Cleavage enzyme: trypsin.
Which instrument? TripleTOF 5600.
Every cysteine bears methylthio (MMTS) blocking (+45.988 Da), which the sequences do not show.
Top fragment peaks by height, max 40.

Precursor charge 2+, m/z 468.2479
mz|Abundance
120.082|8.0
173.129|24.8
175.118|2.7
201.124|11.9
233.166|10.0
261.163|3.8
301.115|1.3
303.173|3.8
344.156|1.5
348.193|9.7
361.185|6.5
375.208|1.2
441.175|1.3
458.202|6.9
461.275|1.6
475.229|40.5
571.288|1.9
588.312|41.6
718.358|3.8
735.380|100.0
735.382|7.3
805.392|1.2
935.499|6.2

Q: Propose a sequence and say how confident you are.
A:
1) SLFINGER (99%)

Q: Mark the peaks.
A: y1 (175.118) | y3 (361.185) | y4 (475.229) | y5 (588.312) | y6 (735.380) | b2 (201.124) | b3 (348.193) | b4 (461.275) | y3-NH3 (344.156) | y4-NH3 (458.202) | y5-NH3 (571.288) | y6-NH3 (718.358) | a2 (173.129) | precursor (935.499) | LF-CO internal (233.166) | LF internal (261.163) | NGE internal (301.115) | immonium F (120.082)

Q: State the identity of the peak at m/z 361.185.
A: The signal at m/z 361.185 corresponds to y3, namely the last 3 residues (GER), charge 1+.

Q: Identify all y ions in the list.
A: y1, y3, y4, y5 and y6.

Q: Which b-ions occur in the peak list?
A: b2, b3 and b4.